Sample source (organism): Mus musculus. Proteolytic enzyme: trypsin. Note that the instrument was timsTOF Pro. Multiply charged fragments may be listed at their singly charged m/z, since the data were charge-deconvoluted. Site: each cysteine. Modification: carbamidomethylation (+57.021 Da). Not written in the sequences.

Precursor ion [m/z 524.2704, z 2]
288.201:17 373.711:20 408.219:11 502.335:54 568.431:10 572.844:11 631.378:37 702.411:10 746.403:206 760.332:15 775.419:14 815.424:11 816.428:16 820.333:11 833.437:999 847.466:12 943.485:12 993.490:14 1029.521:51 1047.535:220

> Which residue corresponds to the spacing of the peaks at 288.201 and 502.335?
That is a gap of 214.134, so it matches lysine (K) with hydroxyisobutyrylation (residue mass 214.132).

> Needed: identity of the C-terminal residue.
R, that is, arginine.

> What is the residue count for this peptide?
The peptide is 8 residues long.

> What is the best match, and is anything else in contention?
DVSDEK[hydroxyisobutyryl]LR
Est. probability: 90%
Alternatives: none

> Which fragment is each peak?
- 288.201: y2
- 502.335: y3
- 631.378: y4
- 746.403: y5
- 833.437: y6
- 760.332: b6
- 815.424: y6-H2O
- 408.219: y6-H2O^2
- 1047.535: parent

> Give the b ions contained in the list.
b6.

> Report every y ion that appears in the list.
y2, y3, y4, y5 and y6.

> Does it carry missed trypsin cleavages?
None were missed.